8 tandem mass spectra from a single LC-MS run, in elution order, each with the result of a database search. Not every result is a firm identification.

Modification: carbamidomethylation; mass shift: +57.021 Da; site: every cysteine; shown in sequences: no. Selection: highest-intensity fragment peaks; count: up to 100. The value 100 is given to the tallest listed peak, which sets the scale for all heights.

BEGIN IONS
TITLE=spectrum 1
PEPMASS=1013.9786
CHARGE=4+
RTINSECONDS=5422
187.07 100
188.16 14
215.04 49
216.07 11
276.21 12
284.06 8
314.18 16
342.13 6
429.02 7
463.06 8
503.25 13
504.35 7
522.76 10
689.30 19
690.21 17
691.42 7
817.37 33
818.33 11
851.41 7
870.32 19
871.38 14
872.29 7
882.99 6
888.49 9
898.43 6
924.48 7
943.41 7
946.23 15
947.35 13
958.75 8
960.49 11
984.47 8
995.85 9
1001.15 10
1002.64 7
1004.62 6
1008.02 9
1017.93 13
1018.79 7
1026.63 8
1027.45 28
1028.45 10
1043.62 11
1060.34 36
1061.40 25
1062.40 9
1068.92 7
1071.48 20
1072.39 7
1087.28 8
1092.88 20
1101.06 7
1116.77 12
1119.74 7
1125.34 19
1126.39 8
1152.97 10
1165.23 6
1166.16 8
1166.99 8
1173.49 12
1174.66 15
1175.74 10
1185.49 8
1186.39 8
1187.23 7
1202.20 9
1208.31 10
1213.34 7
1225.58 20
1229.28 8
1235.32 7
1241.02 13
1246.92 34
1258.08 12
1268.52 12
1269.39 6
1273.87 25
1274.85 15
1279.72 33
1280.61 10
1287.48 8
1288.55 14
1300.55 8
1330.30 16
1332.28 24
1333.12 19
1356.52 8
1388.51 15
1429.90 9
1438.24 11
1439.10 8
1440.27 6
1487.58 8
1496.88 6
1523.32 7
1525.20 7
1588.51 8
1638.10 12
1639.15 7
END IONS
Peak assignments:
276.21,y2 +TR
503.25,y4 +NI
689.30,y5 +W
817.37,y6 +Q
1060.34,y8 +NE
1173.49,y9 +I
1287.48,y10 +N
1487.58,y12 +AE
851.41,y14^2+ +IT
1330.30,y22^2+
1438.24,y24^2+ +TD
1523.32,y26^2+ +GL
1638.10,y28^2+ +ND
1125.34,y29^3+ +V
1279.72,y33^3+
215.04,b2 +TI
314.18,b3 +V
429.02,b4 +D
1166.16,b21-H2O^2+
187.07,a2
818.33,y6 13C
1061.40,y8 13C
Proposed peptide: TIVDTM[Oxidation]VNDGLTDAFNHYHMGITAENINEQWNITR as its M+3 isotope (0.95)
Protein: Acetyl-CoA acetyltransferase (HMPREF0389_00745, D6GPX2) | Protein positions: 138-172 | Taxon: Filifactor alocis | Residues whose order the peaks leave open: T1-I2, T5-M6, N8-D9, G10-L11, T12-D13, A14-G21, I22-T23, A24-E25, N28-E29, N32-I33, T34-R35

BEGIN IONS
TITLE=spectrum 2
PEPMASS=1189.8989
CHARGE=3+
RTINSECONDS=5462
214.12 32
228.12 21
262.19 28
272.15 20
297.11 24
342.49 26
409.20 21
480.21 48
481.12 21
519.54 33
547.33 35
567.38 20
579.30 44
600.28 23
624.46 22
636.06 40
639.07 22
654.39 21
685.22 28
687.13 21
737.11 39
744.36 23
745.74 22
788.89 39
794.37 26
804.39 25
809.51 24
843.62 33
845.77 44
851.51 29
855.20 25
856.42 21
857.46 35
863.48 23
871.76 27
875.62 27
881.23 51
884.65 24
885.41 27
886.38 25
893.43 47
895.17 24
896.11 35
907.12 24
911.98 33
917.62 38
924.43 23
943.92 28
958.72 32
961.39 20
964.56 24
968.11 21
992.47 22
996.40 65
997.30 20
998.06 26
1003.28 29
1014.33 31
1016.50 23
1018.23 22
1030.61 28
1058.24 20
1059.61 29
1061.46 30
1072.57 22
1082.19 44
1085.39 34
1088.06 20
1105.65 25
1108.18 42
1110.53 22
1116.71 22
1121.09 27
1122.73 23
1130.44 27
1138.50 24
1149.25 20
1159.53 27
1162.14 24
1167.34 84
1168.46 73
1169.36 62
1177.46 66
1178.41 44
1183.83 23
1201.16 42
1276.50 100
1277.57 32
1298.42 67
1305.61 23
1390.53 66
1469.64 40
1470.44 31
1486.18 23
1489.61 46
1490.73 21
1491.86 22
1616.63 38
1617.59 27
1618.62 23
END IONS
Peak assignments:
262.19,y2 +SR
409.20,y3 +F
480.21,y4 +A
579.30,y5 +V
636.06,y6 +G
737.11,y7 +T
794.37,y8 +G
881.23,y9 +S
996.40,y10 +D
1110.53,y11 +N
1167.34,y12 +G
1298.42,y13 +M
1469.64,y15 +GN
1616.63,y16 +F
228.12,b2 +NL
1177.46,b12
1276.50,b13 +V
1390.53,b14 +N
1489.61,b15 +V
809.51,b16^2+ +Q
481.12,y4 13C
997.30,y10 13C
1168.46,y12 13C
1178.41,b12 13C
1277.57,b13 13C
1470.44,y15 13C
1490.73,b15 13C
Proposed peptide: NLNGIAHDLGTAVNVQSM[Oxidation]VFGNMGNDSGTGVAFSR as its M+1 isotope (0.95)
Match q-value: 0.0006 | Protein: Pyruvate, phosphate dikinase (ppdK, D6GPQ7) | Protein positions: 224-258 | Taxon: Filifactor alocis | Residues whose order the peaks leave open: N1-L2, N3-A12, S17-V19, G21-N22, S34-R35

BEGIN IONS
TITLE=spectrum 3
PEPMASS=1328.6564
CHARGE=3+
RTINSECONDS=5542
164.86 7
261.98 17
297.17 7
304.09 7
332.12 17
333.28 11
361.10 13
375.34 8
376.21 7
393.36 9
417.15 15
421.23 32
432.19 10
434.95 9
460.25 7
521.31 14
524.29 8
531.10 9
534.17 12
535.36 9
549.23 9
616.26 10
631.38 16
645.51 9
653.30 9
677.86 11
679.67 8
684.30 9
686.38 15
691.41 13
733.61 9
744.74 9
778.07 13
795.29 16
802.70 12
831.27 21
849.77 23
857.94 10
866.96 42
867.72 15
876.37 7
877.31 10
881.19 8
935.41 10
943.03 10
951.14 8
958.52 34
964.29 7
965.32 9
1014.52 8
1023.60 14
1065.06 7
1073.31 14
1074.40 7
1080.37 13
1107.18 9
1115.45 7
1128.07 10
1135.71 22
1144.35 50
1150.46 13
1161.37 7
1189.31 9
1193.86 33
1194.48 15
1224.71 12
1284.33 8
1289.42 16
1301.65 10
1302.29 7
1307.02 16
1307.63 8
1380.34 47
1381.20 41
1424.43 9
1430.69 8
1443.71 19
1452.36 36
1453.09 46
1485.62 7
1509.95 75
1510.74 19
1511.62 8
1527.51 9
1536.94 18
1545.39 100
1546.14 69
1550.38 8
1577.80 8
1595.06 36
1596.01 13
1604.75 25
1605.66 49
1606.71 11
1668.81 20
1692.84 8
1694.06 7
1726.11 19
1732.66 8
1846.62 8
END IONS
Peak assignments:
361.10,y3 +SVR
958.52,y8
1073.31,y9 +D
645.51,y11^2+ +TD
1604.75,y14 +PFA
1732.66,y15 +K
866.96,y15^2+
1144.35,y20^2+
1193.86,y21^2+ +V
1380.34,y24^2+ +PYI
1452.36,y26^2+ +GS
1509.95,y27^2+ +N[Deamidated]
1545.39,y28^2+ +A
1595.06,y29^2+ +V
421.23,b4
534.17,b5 +I
795.29,b7 +NM[Oxidation]
965.32,b9 +VA
1224.71,b12 +N[Deamidated]GS
332.12,b3-H2O
631.38,b6-NH3
876.37,b8-H2O
1846.62,b34-H2O^2+
1080.37,b10 or y19^2+
1289.42,y11 or y35-H2O^3+
1668.81,y30^2+ or a16
1074.40,y9 13C
Proposed peptide: VSYAINM[Oxidation]VAN[Deamidated]GSPYIVQNQALKPFATDDGYTYLSVR as its M+1 isotope (0.85)
Protein: Copper amine oxidase-like N-terminal domain-containing protein (HMPREF0389_01489, D6GTQ0) | Protein positions: 32-67 | Taxon: Filifactor alocis | Residues whose order the peaks leave open: V1-A4, N6-M7, G11-S12, P13-I15, Q17-L21, P23-A25, T26-D27, G29-L33, S34-R36

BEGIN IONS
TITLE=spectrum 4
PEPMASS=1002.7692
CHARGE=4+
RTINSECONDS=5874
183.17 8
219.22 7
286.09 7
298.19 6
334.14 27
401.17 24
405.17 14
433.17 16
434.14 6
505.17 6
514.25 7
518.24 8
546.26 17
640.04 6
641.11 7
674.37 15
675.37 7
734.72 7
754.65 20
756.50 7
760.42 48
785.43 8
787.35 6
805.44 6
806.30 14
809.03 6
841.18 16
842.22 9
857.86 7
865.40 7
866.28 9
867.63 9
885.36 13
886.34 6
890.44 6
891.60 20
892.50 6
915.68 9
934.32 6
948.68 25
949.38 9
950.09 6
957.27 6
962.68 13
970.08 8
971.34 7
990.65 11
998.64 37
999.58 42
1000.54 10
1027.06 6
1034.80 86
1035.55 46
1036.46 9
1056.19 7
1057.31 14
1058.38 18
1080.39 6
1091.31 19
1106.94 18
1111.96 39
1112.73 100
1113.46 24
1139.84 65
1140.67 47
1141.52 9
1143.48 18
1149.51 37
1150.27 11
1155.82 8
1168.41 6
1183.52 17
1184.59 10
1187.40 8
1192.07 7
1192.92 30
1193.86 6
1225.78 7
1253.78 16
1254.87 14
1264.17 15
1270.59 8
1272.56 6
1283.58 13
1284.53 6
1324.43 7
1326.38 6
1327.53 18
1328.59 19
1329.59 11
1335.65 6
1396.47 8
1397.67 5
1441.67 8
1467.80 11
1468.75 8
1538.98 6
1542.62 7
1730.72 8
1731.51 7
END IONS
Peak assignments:
401.17,y3 +PER
514.25,y4 +L
756.50,y6 +NK
885.36,y7 +E
998.64,y8 +I
1467.80,y13
1538.98,y14 +A
805.44,y15^2+ +A
841.18,y16^2+ +A
891.60,y17^2+ +T
999.58,y19^2+ +TN[Deamidated]
1034.80,y20^2+ +A
1139.84,y22^2+ +PI
760.42,y22^3+
1335.65,y26^2+
1112.73,y33^3+
1192.92,y35^3+ +LQ
1264.17,y37^3+ +DV
219.22,b2 +FA
334.14,b3 +D
433.17,b4 +V
546.26,b5 +L
674.37,b6 +Q
865.40,b17^2+
286.09,y2-H2O
990.65,y19-H2O^2+
405.17,a4
434.14,b4 13C
675.37,b6 13C
886.34,y7 13C
1468.75,y13 13C
Proposed peptide: FADVLQPGNHGTTYGGNPIATN[Deamidated]TAAAALTAIIENKLPER (0.40) / FADVLQPGN[Deamidated]HGTTYGGNPIATNTAAAALTAIIENKLPER (0.20) / FADVLQPGNHGTTYGGNPIATNTAAAALTAIIENKLPER as its M+1 isotope (0.10) / FADVLQPGNHGTTYGGN[Deamidated]PIATNTAAAALTAIIENKLPER (0.10)
Protein: Acetylornithine aminotransferase (argD, D6GTY0) | Protein positions: 274-312 | Taxon: Filifactor alocis

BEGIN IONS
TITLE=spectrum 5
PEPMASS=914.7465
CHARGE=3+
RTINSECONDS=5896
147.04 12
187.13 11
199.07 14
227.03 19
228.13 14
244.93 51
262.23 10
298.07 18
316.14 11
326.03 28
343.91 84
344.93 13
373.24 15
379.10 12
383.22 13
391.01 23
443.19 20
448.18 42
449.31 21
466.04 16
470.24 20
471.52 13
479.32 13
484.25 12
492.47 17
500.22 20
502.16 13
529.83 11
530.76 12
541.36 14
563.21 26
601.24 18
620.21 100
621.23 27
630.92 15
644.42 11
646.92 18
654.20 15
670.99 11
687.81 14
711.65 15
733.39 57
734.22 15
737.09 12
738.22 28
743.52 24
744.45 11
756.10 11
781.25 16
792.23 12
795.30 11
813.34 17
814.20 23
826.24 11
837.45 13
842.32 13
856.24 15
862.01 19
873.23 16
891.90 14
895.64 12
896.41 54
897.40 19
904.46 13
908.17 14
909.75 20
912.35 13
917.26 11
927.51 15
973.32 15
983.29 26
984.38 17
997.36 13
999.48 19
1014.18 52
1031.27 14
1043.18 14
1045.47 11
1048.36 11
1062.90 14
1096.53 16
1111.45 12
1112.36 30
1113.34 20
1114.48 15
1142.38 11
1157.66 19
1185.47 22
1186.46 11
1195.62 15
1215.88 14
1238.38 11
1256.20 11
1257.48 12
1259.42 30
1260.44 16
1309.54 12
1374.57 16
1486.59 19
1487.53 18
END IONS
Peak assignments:
147.04,y1 +K
391.01,y3 +PF
448.18,y4 +G
563.21,y5 +N[Deamidated]
620.21,y6 +G
733.39,y7 +I
896.41,y8 +Y
997.36,y9 +T
1112.36,y10 +D
1259.42,y11 +M[Oxidation]
1486.59,y13 +LN
1014.18,y18^2+
244.93,b2 +ED
343.91,b3 +V
443.19,b4 +V
601.24,b6 +SA
813.34,b8 +DP
999.48,b10 +EG
1185.47,b11 +W
873.23,b16^2+
227.03,b2-H2O
326.03,b3-H2O
795.30,b8-H2O
316.14,a3
621.23,y6 13C
734.22,y7 13C
897.40,y8 13C
1113.34,y10 13C
1186.46,b11 13C
1260.44,y11 13C
1487.53,y13 13C
Proposed peptide: EDVVSADPEGWALNM[Oxidation]DTYIGN[Deamidated]GPFK (0.98)
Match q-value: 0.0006 | Protein: ABC transporter, substrate-binding protein, family 5 (HMPREF0389_00804, D6GQ29) | Protein positions: 191-215 | Taxon: Filifactor alocis | Residues whose order the peaks leave open: E1-D2, S5-A6, E9-G10, L13-N14, P23-F24

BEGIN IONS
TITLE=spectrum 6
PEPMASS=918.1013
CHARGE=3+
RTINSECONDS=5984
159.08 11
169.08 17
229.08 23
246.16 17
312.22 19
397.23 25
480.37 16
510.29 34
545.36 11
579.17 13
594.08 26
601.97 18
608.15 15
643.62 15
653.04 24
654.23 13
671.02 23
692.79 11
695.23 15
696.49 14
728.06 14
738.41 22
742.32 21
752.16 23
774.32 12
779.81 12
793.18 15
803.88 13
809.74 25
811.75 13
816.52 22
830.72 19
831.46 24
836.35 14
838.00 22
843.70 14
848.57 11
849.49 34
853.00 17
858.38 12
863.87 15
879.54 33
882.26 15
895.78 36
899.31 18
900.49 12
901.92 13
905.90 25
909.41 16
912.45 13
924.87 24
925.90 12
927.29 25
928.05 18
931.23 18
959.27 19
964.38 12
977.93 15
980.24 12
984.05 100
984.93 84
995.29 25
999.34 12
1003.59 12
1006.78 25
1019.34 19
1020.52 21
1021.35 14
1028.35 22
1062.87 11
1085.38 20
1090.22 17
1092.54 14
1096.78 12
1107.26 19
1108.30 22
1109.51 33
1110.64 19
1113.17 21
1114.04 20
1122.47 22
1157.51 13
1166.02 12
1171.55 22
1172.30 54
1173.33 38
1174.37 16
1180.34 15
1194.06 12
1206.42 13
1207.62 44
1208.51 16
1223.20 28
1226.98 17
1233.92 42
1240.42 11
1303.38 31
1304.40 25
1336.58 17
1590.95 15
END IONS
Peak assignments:
246.16,y2 +VK
653.04,y5 +DEY
752.16,y6 +V
899.31,y7 +M[Oxidation]
1085.38,y8 +W
1172.30,y9 +S
1303.38,y10 +M
909.41,y15^2+
1157.51,y20^2+
510.29,b5
1336.58,b13
927.29,b17^2+
882.26,y7-NH3
1019.34,b10-NH3
229.08,b2 or y2-NH3
159.08,imm W
654.23,y5 13C
900.49,y7 13C
1173.33,y9 13C
1304.40,y10 13C
Proposed peptide: IDIPAPDVNTN[Deamidated]GQIMSWM[Oxidation]VDEYVK (0.60) / IDIPAPDVN[Deamidated]TNGQIMSWM[Oxidation]VDEYVK (0.30) / IDIPAPDVNTNGQ[Deamidated]IMSWM[Oxidation]VDEYVK (0.05)
Positional isomers that this scan does not fully resolve.
Protein: Glutamate dehydrogenase (gluD, D6GU59) | Protein positions: 140-163 | Taxon: Filifactor alocis

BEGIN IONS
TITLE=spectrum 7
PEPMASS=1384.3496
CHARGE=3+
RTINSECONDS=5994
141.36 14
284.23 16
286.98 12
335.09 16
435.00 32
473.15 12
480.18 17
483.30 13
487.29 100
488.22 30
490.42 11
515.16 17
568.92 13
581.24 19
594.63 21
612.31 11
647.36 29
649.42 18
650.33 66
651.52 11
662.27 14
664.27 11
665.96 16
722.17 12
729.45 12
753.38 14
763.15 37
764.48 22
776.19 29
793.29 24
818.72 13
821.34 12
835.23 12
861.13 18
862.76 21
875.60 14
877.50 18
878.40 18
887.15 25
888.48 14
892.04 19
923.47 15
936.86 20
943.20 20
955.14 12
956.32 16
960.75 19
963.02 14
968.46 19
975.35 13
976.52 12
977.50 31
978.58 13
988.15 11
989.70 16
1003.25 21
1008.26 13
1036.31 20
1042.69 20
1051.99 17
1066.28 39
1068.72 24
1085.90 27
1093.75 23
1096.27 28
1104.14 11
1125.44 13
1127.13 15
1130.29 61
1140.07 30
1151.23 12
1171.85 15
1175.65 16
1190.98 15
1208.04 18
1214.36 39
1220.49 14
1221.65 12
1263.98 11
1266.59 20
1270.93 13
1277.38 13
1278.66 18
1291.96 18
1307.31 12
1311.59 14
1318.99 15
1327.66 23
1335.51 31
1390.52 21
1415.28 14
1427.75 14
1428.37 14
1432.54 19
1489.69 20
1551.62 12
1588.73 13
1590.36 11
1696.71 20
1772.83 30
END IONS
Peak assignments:
487.29,y4
650.33,y5 +Y
763.15,y6 +I
977.50,y8 +TI
1220.49,y10 +QD
1390.52,y12 +IG
1489.69,y13 +V
1588.73,y14 +V
1772.83,y16 +PS
887.15,y16^2+
1311.59,b12
943.20,b17^2+
1066.28,b19-H2O^2+
1427.75,b26-H2O^2+
488.22,y4 13C
651.52,y5 13C
978.58,y8 13C
1221.65,y10 13C
Proposed peptide: INHSLM[Oxidation]DNGVTILDEDTTYIDPSVVIGQDTIIYPNTR as its M+2 isotope (0.70) / INHSLM[Oxidation]DN[Deamidated]GVTILDEDTTYIDPSVVIGQDTIIYPNTR as its M+1 isotope (0.15)
The 1 Da shift has two readings: isotope or deamidation.
Protein: Bifunctional protein GlmU (glmU, D6GSL9) | Protein positions: 237-273 | Taxon: Filifactor alocis

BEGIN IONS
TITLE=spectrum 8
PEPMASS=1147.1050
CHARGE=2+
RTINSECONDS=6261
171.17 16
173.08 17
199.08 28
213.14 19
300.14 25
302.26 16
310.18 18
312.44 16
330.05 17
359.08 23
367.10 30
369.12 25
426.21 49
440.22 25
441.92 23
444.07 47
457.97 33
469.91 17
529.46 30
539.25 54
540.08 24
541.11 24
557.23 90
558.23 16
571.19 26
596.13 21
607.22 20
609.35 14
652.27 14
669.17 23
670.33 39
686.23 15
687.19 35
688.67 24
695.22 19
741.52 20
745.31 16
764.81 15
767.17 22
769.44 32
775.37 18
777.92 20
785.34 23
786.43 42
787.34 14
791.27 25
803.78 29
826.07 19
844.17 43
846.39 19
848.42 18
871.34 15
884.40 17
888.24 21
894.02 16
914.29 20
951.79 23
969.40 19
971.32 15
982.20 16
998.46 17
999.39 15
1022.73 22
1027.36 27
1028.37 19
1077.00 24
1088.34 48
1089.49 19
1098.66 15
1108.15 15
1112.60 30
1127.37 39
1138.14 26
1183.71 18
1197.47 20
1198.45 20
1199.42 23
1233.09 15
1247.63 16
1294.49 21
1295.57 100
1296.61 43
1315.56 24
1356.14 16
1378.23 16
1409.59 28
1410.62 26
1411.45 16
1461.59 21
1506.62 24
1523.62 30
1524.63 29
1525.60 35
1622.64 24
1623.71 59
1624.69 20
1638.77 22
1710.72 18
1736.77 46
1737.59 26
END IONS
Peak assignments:
310.18,y2 +YK
687.19,y5 +FDN[Deamidated]
786.43,y6 +V
1028.37,y8 +LE
1198.45,y10 +GL
1295.57,y11 +P
1409.59,y12 +N
1524.63,y13 +D
1623.71,y14 +V
1736.77,y15 +I
199.08,b2 +VV
300.14,b3 +T
444.07,b5 +SG
557.23,b6 +I
670.33,b7 +I
769.44,b8 +V
884.40,b9 +D
998.46,b10 +N
669.17,y5-H2O
1506.62,y13-H2O
369.12,b4-H2O
426.21,b5-H2O
539.25,b6-H2O
652.27,b7-H2O
1247.63,b13-H2O
359.08,a4
1138.14,prec-H2O^2+
558.23,b6 13C
787.34,y6 13C
1296.61,y11 13C
1410.62,y12 13C
1525.60,y13 13C
1624.69,y14 13C
1737.59,y15 13C
Proposed peptide: VVTSGIIVDNPGLLEVFDN[Deamidated]YK (0.55) / VVTSGIIVDN[Deamidated]PGLLEVFDNYK (0.25)
Positional isomers that this scan does not fully resolve.

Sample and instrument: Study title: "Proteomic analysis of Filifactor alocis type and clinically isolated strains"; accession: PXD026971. The sample derives from Filifactor alocis. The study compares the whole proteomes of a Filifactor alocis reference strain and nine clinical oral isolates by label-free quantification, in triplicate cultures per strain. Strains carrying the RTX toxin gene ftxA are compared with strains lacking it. Plate-grown cells (FAA, anaerobic, 3 days) suspended in PBS, digested with PreOmics iST kit; nano-LC C18 (EASY-Spray) 110 min gradient, Orbitrap Fusion DDA, HCD ion trap MS/MS; pooled reference sample for Progenesis label-free quantification. enzyme=trypsin. Precursors were fragmented using HCD; instrument: Orbitrap Fusion. MS2 resolution: low (0.5 m/z tolerance).